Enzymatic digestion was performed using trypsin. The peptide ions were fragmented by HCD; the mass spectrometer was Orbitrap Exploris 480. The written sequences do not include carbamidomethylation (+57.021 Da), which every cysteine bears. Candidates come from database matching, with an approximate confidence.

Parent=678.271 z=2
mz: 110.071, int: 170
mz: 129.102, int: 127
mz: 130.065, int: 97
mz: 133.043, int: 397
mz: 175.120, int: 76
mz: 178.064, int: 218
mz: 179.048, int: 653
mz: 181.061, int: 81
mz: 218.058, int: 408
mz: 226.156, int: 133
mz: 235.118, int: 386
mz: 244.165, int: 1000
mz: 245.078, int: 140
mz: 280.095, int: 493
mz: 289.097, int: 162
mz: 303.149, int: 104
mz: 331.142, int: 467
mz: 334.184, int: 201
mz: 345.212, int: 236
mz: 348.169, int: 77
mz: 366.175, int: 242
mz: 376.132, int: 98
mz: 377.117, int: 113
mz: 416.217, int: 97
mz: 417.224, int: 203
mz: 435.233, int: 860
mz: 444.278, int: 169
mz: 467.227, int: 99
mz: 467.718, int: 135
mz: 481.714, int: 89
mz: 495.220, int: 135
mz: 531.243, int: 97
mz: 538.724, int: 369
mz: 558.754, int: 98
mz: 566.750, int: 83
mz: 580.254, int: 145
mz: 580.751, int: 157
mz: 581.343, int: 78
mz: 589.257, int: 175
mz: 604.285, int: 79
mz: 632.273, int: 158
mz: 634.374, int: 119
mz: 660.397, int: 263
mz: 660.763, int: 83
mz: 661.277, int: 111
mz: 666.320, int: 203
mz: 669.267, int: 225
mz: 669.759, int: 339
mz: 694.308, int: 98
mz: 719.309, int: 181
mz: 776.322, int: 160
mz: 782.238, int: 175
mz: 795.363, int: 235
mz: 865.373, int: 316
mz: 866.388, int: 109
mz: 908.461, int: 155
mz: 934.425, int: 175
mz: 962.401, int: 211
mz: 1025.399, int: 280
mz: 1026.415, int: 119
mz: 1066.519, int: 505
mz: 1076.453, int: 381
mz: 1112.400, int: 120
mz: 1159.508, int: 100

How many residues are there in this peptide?
Length: 11 residues.

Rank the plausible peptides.
1. DELHHSGWNTC, secure, 99%

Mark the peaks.
ion	m/z
y1 +C	179.05
y2 +T	280.10
b2 +DE	245.08
b4 +LH	495.22
b5 +H	632.27
b6 +S	719.31
b7 +G	776.32
b8 +W	962.40
b8²⁺	481.71
b9 +N	1076.45
b9²⁺	538.72
b10²⁺ +T	589.26
y3-H2O	376.13
y3-NH3	377.12
b10-H2O	1159.51
b10-H2O²⁺	580.25
b10-NH3²⁺	580.75
a4	467.23
a5	604.29
precursor-H2O²⁺	669.27
precursor-NH3²⁺	669.76
imm(H)	110.07
imm(C(cam))	133.04